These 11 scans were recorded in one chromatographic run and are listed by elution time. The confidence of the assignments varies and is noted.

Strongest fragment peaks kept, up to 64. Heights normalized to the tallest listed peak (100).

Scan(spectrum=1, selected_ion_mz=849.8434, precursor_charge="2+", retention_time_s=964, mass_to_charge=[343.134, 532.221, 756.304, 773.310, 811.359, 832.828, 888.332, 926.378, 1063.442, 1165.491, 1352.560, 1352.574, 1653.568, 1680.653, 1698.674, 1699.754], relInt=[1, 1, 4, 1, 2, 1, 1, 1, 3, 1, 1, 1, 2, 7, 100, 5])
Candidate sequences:
1. WC(+57.02)STTHDYDTEQR (0.90)
Mods: carbamidomethylation on C2
Annotation:
811.359	y6
926.378	y7
1063.442	y8
532.221	y8++
1352.574	y11
773.310	b6
888.332	b7
1698.674	parent

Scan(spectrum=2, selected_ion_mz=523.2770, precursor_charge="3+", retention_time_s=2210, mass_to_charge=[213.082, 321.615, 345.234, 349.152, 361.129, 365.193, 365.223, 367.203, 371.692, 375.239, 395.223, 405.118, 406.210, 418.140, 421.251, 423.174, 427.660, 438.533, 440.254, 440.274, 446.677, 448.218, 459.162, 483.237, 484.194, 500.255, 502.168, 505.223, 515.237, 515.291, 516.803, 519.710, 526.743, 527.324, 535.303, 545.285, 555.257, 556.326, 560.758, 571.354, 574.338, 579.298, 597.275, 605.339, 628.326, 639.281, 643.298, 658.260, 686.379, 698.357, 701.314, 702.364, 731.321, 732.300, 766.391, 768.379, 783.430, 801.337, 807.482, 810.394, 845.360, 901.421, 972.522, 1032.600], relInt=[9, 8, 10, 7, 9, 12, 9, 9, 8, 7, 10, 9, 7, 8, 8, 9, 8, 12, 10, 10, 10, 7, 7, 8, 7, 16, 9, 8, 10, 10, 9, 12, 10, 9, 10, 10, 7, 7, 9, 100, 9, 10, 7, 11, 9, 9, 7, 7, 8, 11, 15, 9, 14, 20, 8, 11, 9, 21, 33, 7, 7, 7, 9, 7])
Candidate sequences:
1. AVLHNYSPDPVTVR (0.99)
Mods: none
Annotation:
571.354	y5
686.379	y6
783.430	y7
421.251	b4
535.303	b5
698.357	b6
365.193	int. LHN

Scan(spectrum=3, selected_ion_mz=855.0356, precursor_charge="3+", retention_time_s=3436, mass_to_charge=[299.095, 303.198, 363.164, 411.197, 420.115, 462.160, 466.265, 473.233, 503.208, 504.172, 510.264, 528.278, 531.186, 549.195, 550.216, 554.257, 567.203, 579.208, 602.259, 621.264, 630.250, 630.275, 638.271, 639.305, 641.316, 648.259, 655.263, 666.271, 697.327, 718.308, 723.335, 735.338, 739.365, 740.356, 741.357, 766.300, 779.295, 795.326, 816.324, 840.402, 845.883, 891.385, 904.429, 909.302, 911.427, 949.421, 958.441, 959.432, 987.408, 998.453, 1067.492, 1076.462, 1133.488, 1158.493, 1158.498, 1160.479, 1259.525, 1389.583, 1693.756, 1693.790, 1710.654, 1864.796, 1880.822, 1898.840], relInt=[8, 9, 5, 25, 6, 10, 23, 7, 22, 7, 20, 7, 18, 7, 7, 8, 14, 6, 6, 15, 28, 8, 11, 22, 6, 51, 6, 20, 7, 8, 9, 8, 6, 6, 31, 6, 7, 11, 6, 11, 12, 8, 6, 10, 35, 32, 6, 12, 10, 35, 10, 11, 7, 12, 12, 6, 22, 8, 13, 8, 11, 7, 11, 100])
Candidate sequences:
1. DGYSGSVPQNAVETC(+57.02)SGC(+57.02)DIYVGK (0.90)
Mods: carbamidomethylation on C15 and carbamidomethylation on C18
Annotation:
303.198	y3
466.265	y4
911.427	y8
998.453	y9
1158.493	y10
1259.525	y11
630.275	y11++
949.421	y17++
567.203	b6
666.271	b7
891.385	b9
1076.462	b11
621.264	y11-H2O++
1880.822	y17-NH3
462.160	b5-H2O
549.195	b6-H2O
648.259	b7-H2O
987.408	b10-H2O
1158.498	b12-NH3
411.197	int. PQNA
420.115	int. SGC(+57.02)D
510.264	int. PQNAV
639.305	int. PQNAVE

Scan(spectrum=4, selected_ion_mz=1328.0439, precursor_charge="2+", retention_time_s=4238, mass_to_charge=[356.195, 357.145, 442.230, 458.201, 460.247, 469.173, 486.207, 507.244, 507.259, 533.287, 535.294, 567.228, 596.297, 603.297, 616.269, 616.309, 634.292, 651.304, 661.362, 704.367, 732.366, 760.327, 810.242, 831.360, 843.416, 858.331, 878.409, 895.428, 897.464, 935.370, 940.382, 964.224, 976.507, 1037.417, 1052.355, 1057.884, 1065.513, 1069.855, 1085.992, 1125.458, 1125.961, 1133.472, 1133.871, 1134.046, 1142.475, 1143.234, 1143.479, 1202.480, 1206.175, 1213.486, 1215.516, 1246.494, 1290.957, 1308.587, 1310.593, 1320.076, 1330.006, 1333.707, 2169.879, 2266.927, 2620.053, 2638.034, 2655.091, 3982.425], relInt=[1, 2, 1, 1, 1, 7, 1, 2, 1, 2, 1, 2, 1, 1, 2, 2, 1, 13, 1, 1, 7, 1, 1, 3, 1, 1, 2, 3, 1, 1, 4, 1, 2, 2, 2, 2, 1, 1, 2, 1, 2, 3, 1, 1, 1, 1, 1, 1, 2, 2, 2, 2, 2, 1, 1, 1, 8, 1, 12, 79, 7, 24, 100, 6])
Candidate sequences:
1. C(+57.02)DLPPPPAC(+57.02)SDTEFQC(+57.02)ESGSC(+57.02)IK (0.90)
Mods: carbamidomethylation on C1, carbamidomethylation on C9, carbamidomethylation on C16 and carbamidomethylation on C21
Annotation:
507.259	y4
651.304	y6
940.382	y8
1215.516	y10
2169.879	y19
2266.927	y20
486.207	b4
634.292	y6-NH3
1125.458	y20-NH3++
1125.961	y20-NH3++ 13C

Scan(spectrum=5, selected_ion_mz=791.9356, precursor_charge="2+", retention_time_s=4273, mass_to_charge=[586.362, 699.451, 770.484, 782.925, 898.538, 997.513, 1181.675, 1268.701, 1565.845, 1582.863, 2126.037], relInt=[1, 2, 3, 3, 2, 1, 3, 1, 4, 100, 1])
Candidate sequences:
1. KGESPWQALLLNAR (0.90)
Mods: none
Annotation:
586.362	y5
699.451	y6
770.484	y7
898.538	y8
1181.675	y10
1268.701	y11
997.513	b9
782.925	parent-H2O++
1582.863	parent

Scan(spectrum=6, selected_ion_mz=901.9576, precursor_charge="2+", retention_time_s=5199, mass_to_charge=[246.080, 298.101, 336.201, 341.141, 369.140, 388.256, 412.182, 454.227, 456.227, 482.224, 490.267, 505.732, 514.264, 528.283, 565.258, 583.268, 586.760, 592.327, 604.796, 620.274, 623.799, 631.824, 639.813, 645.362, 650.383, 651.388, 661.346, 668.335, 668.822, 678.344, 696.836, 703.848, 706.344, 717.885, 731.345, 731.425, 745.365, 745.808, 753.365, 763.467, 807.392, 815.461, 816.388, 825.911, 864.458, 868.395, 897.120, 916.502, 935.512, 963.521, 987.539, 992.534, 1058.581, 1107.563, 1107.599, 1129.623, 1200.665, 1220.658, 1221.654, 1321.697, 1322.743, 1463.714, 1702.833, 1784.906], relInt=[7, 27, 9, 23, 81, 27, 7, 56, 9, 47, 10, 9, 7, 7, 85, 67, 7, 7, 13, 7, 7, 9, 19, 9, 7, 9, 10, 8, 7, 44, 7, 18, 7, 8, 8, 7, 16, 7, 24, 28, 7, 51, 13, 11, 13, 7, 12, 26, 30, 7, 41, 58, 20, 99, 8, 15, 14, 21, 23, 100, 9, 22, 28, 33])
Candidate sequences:
1. (-17.03)-QQEITIDC(+57.02)TRPFAIK (0.90)
Mods: cyclisation to pyroglutamate on the N-terminus and carbamidomethylation on C8
Annotation:
992.534	y8
1107.563	y9
1220.658	y10
1321.697	y11
661.346	y11++
717.885	y12++
369.140	b3
482.224	b4
583.268	b5
815.461	y7-NH3
565.258	b5-H2O
678.344	b6-H2O
341.141	a3
454.227	a4
1221.654	y10 13C

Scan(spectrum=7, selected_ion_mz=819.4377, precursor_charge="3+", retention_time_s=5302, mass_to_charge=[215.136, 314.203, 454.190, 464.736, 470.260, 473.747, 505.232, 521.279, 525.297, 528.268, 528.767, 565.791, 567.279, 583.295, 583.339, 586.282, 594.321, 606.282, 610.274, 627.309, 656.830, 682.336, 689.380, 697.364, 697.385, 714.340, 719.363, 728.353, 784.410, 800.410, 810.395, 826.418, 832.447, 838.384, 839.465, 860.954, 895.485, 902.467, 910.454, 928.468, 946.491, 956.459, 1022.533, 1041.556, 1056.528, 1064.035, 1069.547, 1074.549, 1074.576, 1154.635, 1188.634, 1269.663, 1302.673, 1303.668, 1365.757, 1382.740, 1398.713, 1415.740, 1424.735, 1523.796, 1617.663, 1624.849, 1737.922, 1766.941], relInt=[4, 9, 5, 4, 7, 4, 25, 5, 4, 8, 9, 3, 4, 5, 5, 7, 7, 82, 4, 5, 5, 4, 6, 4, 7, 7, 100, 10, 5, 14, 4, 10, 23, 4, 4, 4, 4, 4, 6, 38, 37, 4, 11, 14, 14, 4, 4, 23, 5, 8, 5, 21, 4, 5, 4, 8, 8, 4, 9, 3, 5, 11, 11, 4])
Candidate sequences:
1. TIVTQEQQILDLQNLITSNER (0.99)
Mods: none
Annotation:
505.232	y4
606.282	y5
719.363	y6
832.447	y7
946.491	y8
473.747	y8++
1074.549	y9
594.321	y10++
1302.673	y11
1415.740	y12
215.136	b2
314.203	b3
800.410	b7
928.468	b8
1041.556	b9
1154.635	b10
1269.663	b11
1382.740	b12
1624.849	b14
1737.922	b15
464.736	y8-H2O++
1056.528	y9-H2O
528.767	y9-H2O++
1398.713	y12-NH3
1766.941	y15-H2O
525.297	b5-H2O
910.454	b8-H2O
470.260	int. QILD
1303.668	y11 13C

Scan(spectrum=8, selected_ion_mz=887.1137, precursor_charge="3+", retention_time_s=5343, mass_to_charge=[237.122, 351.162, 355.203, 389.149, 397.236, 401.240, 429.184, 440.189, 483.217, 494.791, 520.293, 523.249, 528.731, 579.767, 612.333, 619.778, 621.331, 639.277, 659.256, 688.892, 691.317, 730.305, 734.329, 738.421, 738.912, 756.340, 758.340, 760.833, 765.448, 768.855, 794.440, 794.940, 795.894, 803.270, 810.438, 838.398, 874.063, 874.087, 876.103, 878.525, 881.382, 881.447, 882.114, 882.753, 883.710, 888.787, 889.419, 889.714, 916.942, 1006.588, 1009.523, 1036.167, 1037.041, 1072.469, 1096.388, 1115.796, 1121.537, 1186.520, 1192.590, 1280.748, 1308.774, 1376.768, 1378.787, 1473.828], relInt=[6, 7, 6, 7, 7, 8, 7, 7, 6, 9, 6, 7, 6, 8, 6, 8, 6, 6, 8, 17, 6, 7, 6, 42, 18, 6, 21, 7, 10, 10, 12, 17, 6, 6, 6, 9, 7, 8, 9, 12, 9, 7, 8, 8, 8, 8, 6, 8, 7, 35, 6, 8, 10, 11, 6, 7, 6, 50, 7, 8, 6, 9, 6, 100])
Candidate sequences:
1. (-17.03)-QPDSHPIQWNPPSSVQITQYILK (0.90)
Mods: cyclisation to pyroglutamate on the N-terminus
Annotation:
765.448	y6
878.525	y7
1006.588	y8
1376.768	y12
688.892	y12++
1473.828	y13
794.440	y14++
758.340	b7
1072.469	b9
1186.520	b10
734.329	b13++
494.791	y8-H2O++
768.855	b14-H2O++
881.447	parent-NH3+++
429.184	int. QWN
612.333	int. PSSVQI
794.940	y14++ 13C

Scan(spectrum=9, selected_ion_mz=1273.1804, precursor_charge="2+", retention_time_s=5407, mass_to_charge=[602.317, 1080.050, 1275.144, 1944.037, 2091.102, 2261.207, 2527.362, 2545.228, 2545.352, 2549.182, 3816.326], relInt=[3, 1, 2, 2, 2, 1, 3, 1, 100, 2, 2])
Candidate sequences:
1. QGVAVFPAQGVQVSPSYLDLLQTK (0.60)
2. another sequence or form (0.40)
Annotation:
1944.037	y18
2091.102	y19
2261.207	y21
2545.352	parent

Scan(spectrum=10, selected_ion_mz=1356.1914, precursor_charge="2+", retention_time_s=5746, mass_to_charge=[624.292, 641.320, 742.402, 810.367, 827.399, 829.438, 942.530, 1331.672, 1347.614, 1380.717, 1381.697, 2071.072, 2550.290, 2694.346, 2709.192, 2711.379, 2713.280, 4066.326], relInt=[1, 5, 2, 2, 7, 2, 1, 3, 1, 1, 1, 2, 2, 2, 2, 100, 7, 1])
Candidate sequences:
1. NAVENIWPTLEIPYEISPELAGQK (0.90)
Mods: none
Annotation:
742.402	y7
829.438	y8
942.530	y9
1331.672	y12
2071.072	y18
641.320	b6
827.399	b7
1380.717	b12
624.292	b6-NH3
810.367	b7-NH3
2711.379	parent

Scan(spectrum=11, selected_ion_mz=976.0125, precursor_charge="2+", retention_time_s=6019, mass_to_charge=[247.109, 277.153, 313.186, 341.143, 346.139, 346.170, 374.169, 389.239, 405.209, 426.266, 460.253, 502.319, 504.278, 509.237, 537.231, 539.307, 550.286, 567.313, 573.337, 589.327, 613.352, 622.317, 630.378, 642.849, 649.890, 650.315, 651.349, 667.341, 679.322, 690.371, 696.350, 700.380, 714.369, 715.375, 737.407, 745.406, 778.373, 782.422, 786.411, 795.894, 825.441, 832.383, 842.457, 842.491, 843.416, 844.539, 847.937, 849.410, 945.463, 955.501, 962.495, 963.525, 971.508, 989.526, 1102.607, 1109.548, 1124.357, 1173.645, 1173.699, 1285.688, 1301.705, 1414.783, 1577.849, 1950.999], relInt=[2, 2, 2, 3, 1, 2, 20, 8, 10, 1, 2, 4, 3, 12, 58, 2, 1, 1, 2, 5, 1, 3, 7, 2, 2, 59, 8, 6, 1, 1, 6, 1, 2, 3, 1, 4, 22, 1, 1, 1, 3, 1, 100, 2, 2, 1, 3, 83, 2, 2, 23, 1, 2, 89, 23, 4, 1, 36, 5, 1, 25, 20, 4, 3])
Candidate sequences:
1. (-17.03)-QYVYLQALFPDQLLEK (0.99)
Mods: cyclisation to pyroglutamate on the N-terminus
Annotation:
389.239	y3
502.319	y4
630.378	y5
745.406	y6
842.457	y7
989.526	y8
1102.607	y9
1173.645	y10
1301.705	y11
651.349	y11++
1414.783	y12
1577.849	y13
374.169	b3
537.231	b4
650.315	b5
778.373	b6
849.410	b7
962.495	b8
613.352	y5-NH3
971.508	y8-H2O
832.383	b7-NH3
945.463	b8-NH3
247.109	a2
509.237	a4
622.317	a5
1950.999	parent
277.153	int. YL
313.186	int. LQA
341.143	int. PDQ
405.209	int. YLQ
426.266	int. LQAL
460.253	int. QALF
504.278	int. VYLQ
567.313	int. PDQLL
696.350	int. PDQLLE

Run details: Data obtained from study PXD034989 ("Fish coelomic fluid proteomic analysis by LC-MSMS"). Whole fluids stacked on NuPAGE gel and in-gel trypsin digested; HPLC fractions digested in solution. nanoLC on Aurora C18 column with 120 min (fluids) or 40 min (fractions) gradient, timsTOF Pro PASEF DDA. Digest: trypsin. Mass spectrometer: timsTOF Pro.